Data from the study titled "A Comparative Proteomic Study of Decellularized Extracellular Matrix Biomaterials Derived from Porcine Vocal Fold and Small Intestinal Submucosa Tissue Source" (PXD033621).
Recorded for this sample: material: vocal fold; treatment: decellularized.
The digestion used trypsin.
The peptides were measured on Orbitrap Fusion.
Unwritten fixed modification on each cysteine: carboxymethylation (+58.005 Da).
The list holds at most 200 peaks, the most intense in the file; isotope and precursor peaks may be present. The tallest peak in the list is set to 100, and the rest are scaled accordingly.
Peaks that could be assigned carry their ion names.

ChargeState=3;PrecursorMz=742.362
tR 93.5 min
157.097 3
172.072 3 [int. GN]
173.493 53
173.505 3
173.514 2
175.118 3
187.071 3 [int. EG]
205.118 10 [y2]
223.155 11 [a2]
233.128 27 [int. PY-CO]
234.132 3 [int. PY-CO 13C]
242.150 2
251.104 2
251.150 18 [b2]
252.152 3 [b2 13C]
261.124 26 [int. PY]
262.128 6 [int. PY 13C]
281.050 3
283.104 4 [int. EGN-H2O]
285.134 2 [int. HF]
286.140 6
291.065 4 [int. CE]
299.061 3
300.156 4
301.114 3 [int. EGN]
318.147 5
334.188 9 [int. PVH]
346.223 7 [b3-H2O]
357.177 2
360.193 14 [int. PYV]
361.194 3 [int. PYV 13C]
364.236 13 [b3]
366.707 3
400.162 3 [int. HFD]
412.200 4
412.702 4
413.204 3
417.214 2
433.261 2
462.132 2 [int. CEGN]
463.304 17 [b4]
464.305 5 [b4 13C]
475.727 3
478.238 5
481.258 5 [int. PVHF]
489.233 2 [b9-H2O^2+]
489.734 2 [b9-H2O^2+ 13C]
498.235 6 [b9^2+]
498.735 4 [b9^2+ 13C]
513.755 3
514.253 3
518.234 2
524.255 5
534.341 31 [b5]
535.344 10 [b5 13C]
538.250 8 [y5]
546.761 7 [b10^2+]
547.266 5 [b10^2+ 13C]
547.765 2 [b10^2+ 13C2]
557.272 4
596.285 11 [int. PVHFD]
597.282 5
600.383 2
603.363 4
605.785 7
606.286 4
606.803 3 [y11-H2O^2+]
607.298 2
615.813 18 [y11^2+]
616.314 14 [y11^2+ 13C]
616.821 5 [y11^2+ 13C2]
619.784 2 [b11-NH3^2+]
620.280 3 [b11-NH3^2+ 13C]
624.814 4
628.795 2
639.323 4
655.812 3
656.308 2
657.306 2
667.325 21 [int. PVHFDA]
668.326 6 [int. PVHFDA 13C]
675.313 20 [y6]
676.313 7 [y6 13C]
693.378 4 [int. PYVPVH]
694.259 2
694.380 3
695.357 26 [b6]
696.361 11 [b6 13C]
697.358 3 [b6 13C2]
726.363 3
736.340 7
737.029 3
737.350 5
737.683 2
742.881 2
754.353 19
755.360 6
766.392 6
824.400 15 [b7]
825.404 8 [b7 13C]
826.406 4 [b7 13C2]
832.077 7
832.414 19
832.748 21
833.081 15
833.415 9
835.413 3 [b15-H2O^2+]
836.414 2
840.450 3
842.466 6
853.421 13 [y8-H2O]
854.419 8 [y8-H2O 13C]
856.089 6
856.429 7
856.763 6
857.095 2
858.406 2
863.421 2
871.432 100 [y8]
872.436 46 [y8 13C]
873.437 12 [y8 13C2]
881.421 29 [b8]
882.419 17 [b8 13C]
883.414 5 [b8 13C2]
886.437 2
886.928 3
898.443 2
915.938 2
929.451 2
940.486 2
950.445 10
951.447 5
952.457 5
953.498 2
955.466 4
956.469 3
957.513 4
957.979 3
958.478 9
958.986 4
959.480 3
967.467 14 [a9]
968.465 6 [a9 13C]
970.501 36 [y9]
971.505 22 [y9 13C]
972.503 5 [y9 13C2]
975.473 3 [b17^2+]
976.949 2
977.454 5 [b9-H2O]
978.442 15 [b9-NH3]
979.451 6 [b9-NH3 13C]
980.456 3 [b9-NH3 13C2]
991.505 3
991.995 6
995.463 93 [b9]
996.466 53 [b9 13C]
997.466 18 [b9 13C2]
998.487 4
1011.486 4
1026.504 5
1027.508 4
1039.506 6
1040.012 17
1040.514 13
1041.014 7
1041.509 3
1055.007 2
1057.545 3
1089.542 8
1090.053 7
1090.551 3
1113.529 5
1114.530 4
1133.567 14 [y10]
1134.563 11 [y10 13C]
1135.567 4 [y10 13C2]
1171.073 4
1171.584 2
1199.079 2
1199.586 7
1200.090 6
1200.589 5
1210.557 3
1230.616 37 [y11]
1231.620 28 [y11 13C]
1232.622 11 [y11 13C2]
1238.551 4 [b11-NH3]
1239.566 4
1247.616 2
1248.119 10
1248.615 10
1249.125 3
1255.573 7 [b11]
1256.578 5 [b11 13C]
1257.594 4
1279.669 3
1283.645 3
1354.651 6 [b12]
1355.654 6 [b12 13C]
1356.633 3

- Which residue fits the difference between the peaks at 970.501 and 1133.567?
  Delta = 163.066; match: tyrosine (Y) (residue mass 163.063).

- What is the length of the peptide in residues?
  Peptide length = 20 residues.

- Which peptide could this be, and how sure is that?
  HIIVACEGNPYVPVHFDASV
How sure: very high, 99%
Other contenders: nothing close

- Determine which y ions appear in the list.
  y2, y5, y6, y8, y9, y10 and y11.

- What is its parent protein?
  Ribonuclease pancreatic (RNASE1, P61823, Bos taurus), residues 131 to 150.